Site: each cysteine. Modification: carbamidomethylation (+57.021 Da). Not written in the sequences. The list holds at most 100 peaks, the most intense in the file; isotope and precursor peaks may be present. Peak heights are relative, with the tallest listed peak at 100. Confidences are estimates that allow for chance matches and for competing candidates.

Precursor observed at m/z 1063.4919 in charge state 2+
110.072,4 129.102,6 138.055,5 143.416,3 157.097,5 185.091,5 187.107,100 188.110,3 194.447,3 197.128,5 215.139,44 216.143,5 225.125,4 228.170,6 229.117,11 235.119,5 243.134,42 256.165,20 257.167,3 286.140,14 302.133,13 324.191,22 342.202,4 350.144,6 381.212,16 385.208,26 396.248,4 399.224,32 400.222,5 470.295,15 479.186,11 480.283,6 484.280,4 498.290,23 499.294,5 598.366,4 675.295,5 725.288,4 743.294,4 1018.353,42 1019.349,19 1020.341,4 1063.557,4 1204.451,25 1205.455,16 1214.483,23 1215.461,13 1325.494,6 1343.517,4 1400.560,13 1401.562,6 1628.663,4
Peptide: EIVGVVEPVPHDETYCDPA (prob. 90%)
Molecular formula: C93H140N22O33S
Matched intensity: 74%
Bond coverage: 8 of 18
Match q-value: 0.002
Protein: Angiotensin-converting enzyme 2 (ACE2, Q9BYF1)
Measured neutral mass: 2124.969 Da
Cleavage: one end was not made by the enzyme
Residues whose order the peaks leave open: E1-I2, V6-E7, P8-V9, P10-C16, P18-A19
Peak assignments: 110.072 imm H | 129.102 VG-CO internal | 157.097 VG internal | 187.107 y2 | 188.110 y2 iso1 | 197.128 PV internal | 215.139 a2 | 216.143 a2 iso1 | 225.125 b2-H2O | 229.117 VE internal | 235.119 PH internal | 243.134 b2 | 256.165 VGV internal | 257.167 VGV internal iso1 | 302.133 y3 | 324.191 b3-H2O | 342.202 b3 | 350.144 PHD internal | 381.212 b4-H2O | 385.208 GVVE internal | 399.224 b4 | 470.295 a5 | 479.186 PHDE internal | 480.283 b5-H2O | 498.290 b5 | 499.294 b5 iso1 | 743.294 PHDETY internal | 1204.451 y10 | 1205.455 y10 iso1 | 1400.560 y12 | 1401.562 y12 iso1 | 1628.663 y14

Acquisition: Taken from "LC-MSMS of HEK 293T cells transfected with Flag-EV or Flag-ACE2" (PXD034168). This one is from Homo sapiens. Experimental condition: strain: HEK293T; material: cell lysate; genotype: Flag-ACE2 overexpression; treatment: bait: Flag-ACE2; extract: anti-FLAG M2 immunoprecipitation, whole gel lane. Proteolytic enzyme: trypsin. Fragmentation: HCD; instrument: Q Exactive HF.